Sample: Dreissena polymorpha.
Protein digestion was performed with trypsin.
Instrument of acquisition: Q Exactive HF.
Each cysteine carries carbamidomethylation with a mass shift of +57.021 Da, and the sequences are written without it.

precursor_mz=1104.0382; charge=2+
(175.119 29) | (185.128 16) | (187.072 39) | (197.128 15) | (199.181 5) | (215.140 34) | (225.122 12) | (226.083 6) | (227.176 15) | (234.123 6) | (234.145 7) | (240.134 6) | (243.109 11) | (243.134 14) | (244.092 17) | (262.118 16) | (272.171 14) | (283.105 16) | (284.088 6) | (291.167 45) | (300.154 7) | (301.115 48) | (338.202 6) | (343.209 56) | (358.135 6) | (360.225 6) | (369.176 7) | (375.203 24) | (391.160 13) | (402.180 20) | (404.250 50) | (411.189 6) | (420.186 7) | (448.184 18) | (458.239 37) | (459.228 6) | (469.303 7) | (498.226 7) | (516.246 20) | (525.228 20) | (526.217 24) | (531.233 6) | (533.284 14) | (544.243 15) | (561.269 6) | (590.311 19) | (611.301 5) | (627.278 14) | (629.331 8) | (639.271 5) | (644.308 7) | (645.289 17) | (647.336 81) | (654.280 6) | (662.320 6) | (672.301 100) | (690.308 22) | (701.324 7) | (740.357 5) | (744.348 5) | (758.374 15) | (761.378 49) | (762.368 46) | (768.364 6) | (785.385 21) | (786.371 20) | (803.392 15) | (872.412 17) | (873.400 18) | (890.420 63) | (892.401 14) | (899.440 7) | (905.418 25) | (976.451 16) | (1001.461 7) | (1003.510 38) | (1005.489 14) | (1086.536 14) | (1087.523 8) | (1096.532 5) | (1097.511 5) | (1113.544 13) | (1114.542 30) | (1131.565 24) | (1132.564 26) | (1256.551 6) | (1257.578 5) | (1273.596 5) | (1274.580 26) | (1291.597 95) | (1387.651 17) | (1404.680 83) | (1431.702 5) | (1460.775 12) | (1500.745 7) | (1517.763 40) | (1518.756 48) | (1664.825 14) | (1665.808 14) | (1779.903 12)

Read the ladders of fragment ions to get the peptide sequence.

Precursor neutral mass is 2206.062 Da (m/z 1104.0382, charge state 2+).

Start at 19.018 (water plus a proton) and follow the y series from the C-terminus:
y2 234.145: +215.127 = perhaps K + S (order unknown)
y3 291.167: +57.022 = G
y4 404.250: +113.083 = L/I
y? 590.311: +186.061 = perhaps W, or A + D, or E + G (order unknown)
y? 647.336: +57.025 = G
y? 761.378: +114.042 = N
y? 890.420: +129.042 = E
y? 1003.510: +113.090 = L/I
y? 1131.565: +128.055 = Q
y? 1291.597: +160.032 = C(+57.02)
y? 1404.680: +113.083 = L/I
y? 1517.763: +113.083 = L/I
y? 1664.825: +147.062 = F
Whole peptide (MH+) minus the last y ion: 542.24 = a gap that this step does not resolve

Stepping through the b ions from the N-terminus, beginning from a proton (1.007):
b2 243.134: +242.127 = perhaps E + L/I, or K + N (order unknown)
b3 300.154: +57.020 = G
b? 690.308: +390.154 = a gap that this step does not resolve
b? 803.392: +113.084 = L/I

Joining the ladders at b 300.154 and y 1664.825: 243.10 = perhaps D + Q, or E + N, or G + W (order unknown)

Partial sequence: [242.127 Da]G[243.10 Da]FLLCQLENG[186.061 Da]LG[215.127 Da]. I and L are not distinguished.

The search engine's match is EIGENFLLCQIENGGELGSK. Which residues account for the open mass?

EI weighs 242.127, for the gap of 242.127.
EN weighs 243.086, for the gap of 243.10.
GE weighs 186.064, for the gap of 186.061.
SK weighs 215.127, for the gap of 215.127.
Calculated mass 2206.058 Da; observed 2206.062 Da.

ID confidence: almost certain, 99%
Assignments:
672.30: b6-H2O
1291.60: y12
1404.68: y13
647.34: y7
890.42: y9
404.25: y4
761.38: y8
1518.76: y14 13C
301.12: GEN internal
291.17: y3
1517.76: y14
187.07: GE internal
1003.51: y10
215.14: a2
1114.54: y11-NH3
1132.56: y11 13C
1274.58: y12-NH3
1131.57: y11
526.22: b5-NH3
375.20: NFL internal
690.31: b6
785.39: b7-H2O
525.23: b5-H2O
402.18: LCQ internal
786.37: b7-NH3
590.31: y6
873.40: y9-NH3
448.18: GENF internal
244.09: EN internal
1387.65: y13-NH3
872.41: y9-H2O
283.11: GEN-H2O internal
262.12: NF internal
227.18: LL internal
803.39: b7
1664.83: y15
243.13: b2
1113.54: y11-H2O
391.16: ENF internal
225.12: b2-H2O
629.33: y7-H2O
1500.75: y14-NH3
234.15: y2
300.15: b3
411.19: b4-H2O
234.12: NF-CO internal
226.08: EN-H2O internal
358.14: ENGG internal
199.18: LL-CO internal
1273.60: y12-H2O
744.35: y8-NH3